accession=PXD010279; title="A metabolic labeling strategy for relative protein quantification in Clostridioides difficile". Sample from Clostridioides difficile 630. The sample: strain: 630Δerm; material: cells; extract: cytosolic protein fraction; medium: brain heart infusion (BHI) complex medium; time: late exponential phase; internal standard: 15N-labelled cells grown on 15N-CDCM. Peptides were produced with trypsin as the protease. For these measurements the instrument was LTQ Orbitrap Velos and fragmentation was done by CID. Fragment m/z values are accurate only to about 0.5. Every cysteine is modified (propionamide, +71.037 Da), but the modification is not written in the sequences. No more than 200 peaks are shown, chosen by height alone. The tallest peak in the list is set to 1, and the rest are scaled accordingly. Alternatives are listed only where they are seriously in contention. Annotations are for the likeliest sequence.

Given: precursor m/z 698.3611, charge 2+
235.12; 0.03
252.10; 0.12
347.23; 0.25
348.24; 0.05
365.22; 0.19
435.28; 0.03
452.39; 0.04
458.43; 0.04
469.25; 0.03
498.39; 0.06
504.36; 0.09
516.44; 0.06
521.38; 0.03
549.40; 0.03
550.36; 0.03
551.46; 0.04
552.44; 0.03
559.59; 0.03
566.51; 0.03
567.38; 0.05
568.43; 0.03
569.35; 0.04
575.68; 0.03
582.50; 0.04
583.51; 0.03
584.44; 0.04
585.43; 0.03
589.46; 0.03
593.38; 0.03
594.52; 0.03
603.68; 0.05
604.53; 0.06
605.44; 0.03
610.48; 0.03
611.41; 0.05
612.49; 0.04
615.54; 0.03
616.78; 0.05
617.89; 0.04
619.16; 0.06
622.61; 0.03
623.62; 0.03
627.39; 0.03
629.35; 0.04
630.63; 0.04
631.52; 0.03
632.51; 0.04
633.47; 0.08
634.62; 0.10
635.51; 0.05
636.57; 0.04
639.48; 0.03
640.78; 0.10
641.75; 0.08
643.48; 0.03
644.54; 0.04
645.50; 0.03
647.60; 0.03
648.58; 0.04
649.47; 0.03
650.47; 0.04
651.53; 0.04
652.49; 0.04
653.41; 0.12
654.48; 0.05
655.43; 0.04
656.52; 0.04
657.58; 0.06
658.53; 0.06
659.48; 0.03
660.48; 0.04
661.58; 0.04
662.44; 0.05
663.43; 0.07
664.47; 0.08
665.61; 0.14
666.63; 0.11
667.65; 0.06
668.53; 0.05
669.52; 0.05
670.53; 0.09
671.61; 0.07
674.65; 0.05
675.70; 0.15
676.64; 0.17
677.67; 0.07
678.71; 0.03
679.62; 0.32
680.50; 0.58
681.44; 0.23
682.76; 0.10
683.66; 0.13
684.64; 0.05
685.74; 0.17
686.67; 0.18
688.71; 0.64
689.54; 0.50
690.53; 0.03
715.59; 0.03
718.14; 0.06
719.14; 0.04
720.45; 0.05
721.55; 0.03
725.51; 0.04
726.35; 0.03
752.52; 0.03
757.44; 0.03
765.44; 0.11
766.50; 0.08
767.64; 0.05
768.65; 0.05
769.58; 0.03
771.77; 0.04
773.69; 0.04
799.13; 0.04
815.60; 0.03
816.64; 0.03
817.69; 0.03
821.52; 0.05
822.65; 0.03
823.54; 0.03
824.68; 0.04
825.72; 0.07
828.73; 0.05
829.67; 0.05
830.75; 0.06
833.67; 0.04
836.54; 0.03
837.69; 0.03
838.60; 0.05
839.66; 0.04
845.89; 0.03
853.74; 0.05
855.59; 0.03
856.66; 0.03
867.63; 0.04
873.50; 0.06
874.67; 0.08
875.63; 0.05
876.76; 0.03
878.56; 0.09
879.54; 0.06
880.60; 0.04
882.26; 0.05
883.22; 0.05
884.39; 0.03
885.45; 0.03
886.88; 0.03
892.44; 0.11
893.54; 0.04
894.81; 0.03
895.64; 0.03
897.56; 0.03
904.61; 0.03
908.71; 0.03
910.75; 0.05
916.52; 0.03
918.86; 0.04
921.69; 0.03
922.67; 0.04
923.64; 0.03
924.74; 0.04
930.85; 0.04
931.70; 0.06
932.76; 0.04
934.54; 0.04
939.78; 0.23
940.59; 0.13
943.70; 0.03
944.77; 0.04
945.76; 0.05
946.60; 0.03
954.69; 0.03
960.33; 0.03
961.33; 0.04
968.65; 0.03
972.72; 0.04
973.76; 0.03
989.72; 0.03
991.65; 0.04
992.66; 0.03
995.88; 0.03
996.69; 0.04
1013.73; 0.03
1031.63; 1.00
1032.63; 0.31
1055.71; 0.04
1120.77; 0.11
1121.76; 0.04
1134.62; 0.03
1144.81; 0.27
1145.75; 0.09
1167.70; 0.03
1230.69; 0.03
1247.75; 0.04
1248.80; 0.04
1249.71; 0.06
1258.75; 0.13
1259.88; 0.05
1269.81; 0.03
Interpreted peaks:
m/z 504.36: y4
m/z 720.45: y6
m/z 934.54: y8
m/z 1031.63: y9
m/z 1144.81: y10
m/z 1258.75: y11
m/z 252.10: b2
m/z 365.22: b3
m/z 676.64: b6
m/z 892.44: b8
m/z 991.65: b9
m/z 1120.77: b10
m/z 1249.71: b11
m/z 235.12: b2-NH3
m/z 347.23: b3-H2O
m/z 677.67: b6 13C
m/z 721.55: y6 13C
m/z 893.54: b8 13C
m/z 992.66: b9 13C
m/z 1032.63: y9 13C
m/z 1121.76: b10 13C
m/z 1145.75: y10 13C
m/z 1259.88: y11 13C
Likeliest peptide: HNIPTITDVEEK
Posterior probability: 0.99
Formula: C60H98N16O22
Monoisotopic mass: 1394.7042 Da
Precursor mass error: +2.5 ppm
Matched intensity: 24%
Backbone bonds with an ion: 9 of 11
Species: Clostridioides difficile
Measured neutral mass: 1394.708 Da